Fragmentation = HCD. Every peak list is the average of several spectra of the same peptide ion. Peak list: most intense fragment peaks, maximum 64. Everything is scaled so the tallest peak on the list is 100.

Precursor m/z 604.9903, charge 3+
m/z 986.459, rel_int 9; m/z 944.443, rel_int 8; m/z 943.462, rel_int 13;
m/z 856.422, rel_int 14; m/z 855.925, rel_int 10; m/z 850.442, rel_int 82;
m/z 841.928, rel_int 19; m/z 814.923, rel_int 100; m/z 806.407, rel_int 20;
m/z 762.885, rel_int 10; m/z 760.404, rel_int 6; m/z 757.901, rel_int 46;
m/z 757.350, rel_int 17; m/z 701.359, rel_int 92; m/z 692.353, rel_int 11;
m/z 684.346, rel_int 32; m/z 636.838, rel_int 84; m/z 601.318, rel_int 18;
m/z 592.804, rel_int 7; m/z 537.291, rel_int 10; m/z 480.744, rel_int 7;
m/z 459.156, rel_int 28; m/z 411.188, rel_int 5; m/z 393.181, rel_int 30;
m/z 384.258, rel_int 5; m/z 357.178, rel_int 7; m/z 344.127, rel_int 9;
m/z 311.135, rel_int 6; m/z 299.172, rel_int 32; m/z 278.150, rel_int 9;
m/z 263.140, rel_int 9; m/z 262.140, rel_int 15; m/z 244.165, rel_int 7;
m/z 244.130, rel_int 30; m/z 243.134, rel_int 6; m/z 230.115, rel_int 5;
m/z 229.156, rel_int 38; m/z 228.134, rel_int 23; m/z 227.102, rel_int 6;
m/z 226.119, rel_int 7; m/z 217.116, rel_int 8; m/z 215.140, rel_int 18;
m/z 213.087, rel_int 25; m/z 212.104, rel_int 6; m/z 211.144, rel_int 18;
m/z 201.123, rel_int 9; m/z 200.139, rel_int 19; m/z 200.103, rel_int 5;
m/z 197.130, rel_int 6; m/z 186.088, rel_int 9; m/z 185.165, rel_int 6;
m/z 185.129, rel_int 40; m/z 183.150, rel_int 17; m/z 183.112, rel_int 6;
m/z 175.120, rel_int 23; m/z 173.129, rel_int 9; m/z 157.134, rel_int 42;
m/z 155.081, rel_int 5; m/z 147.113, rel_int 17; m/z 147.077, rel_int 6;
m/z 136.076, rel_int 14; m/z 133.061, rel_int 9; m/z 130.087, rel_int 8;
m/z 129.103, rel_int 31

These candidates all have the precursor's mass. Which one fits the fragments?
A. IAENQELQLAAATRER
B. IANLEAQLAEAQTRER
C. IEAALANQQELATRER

(B)
Count the b and y ions that match: 4 for A, 12 for B and 3 for C.

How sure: 0.99
Annotation: a2 at 157.134 | y1 at 175.120 | b2 at 185.129 | internal AN at 186.088 | internal AQ at 200.103 | internal NL-CO at 200.139 | internal QT-H2O at 212.104 | internal LE-CO at 215.140 | internal NL at 228.134 | internal QT at 230.115 | internal LE at 243.134 | b3 at 299.172 | internal NLE at 357.178 | y8(2+) at 480.744 | y9(2+) at 537.291 | y10-NH3(2+) at 592.804 | y10(2+) at 601.318 | y11(2+) at 636.838 | y12-H2O(2+) at 692.353 | y12(2+) at 701.359 | y13(2+) at 757.901 | y6 at 760.404 | y14-NH3(2+) at 806.407 | y14(2+) at 814.923 | y15-NH3(2+) at 841.928 | y15(2+) at 850.442 | y8-NH3 at 943.462